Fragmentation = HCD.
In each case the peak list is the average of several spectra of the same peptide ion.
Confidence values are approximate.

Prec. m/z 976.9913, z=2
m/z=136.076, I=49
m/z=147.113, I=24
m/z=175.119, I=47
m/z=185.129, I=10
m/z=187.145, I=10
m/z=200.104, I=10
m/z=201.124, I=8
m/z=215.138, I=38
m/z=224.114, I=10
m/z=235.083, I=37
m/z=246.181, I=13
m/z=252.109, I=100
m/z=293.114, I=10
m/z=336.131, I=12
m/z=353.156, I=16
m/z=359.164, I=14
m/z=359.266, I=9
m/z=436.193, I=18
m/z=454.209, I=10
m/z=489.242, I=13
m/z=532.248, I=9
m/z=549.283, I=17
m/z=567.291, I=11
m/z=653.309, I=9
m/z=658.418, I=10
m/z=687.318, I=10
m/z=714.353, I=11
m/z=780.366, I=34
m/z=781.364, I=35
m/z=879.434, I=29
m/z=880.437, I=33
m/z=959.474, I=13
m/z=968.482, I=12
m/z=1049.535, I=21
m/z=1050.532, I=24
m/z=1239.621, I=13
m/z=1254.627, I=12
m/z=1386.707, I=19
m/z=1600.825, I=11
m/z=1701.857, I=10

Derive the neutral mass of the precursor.
Taking the proton mass 1.00728 off the m/z and then multiplying by 2 gives 1951.968 Da.

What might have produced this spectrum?
NHTTIFS(ox)EWYALDLVK (prob. 0.99)

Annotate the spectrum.
y1 at 147.113; y2 at 246.181; y3 at 359.266; y6 at 658.418; y10 at 1239.621; y11 at 1386.707; y13 at 1600.825; y14 at 1701.857; b2 at 252.109; b3 at 353.156; b4 at 454.209; b5 at 567.291; b6 at 714.353; b2-NH3 at 235.083; b3-NH3 at 336.131; b4-H2O at 436.193; b5-H2O at 549.283; a2 at 224.114; precursor-NH3 2+ at 968.482; internal-AL at 185.129; internal-TI-CO at 187.145; internal-TI at 215.138; Imm-Y at 136.076

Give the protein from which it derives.
Succinate dehydrogenase flavoprotein subunit (sdhA, P0AC41), residues 156 to 171.

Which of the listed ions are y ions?
y1, y2, y3, y6, y10, y11, y13 and y14.